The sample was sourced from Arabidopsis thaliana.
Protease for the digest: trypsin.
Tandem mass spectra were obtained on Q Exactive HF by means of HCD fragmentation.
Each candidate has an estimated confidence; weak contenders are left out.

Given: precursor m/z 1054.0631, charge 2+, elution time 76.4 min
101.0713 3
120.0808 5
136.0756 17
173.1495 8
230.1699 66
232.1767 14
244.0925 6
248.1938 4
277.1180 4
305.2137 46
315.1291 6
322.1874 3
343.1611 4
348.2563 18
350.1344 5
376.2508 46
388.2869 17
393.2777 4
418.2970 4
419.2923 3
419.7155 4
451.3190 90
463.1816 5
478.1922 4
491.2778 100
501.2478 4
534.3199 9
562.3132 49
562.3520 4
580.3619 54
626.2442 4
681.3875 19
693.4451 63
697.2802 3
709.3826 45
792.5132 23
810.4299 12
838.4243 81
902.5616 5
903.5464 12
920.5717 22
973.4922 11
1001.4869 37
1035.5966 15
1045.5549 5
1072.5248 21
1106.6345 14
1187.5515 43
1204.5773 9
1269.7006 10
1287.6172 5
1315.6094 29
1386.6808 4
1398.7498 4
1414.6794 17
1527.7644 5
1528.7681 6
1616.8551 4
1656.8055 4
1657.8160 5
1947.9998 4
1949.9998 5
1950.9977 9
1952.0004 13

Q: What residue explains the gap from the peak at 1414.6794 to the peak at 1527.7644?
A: The gap is 113.0850, which matches leucine or isoleucine (L/I), residue mass 113.0841.

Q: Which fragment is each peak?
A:
m/z 451.3190: y1 +K[TMTpro]
m/z 580.3619: y2 +E
m/z 693.4451: y3 +L
m/z 792.5132: y4 +V
m/z 920.5717: y5 +Q
m/z 1035.5966: y6 +D
m/z 1106.6345: y7 +A
m/z 1269.7006: y8 +Y
m/z 1398.7498: y9 +E
m/z 1616.8551: y11 +AF
m/z 376.2508: b1 +[TMTpro]-A
m/z 491.2778: b2 +D
m/z 562.3132: b3 +A
m/z 709.3826: b4 +F
m/z 838.4243: b5 +E
m/z 1001.4869: b6 +Y
m/z 1072.5248: b7 +A
m/z 1187.5515: b8 +D
m/z 1315.6094: b9 +Q
m/z 1414.6794: b10 +V
m/z 1527.7644: b11 +L
m/z 1656.8055: b12 +E
m/z 562.3520: y2-18
m/z 902.5616: y5-18
m/z 903.5464: y5-17
m/z 348.2563: a1
m/z 534.3199: a3
m/z 681.3875: a4
m/z 810.4299: a5
m/z 973.4922: a6
m/z 1287.6172: a9
m/z 1386.6808: a10
m/z 1045.5549: prec-17(2+)
m/z 244.0925: internal-DQ
m/z 277.1180: internal-FE
m/z 315.1291: internal-ADQ
m/z 343.1611: internal-DQV
m/z 350.1344: internal-YAD
m/z 463.1816: internal-DAFE
m/z 478.1922: internal-YADQ
m/z 101.0713: Imm-Q
m/z 120.0808: Imm-F
m/z 136.0756: Imm-Y
m/z 305.2137: intact tag
m/z 1528.7681: b11 M+1
m/z 1657.8160: b12 M+1

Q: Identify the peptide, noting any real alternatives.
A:
1. [TMTpro]-ADAFEYADQVLEK[TMTpro] | 99%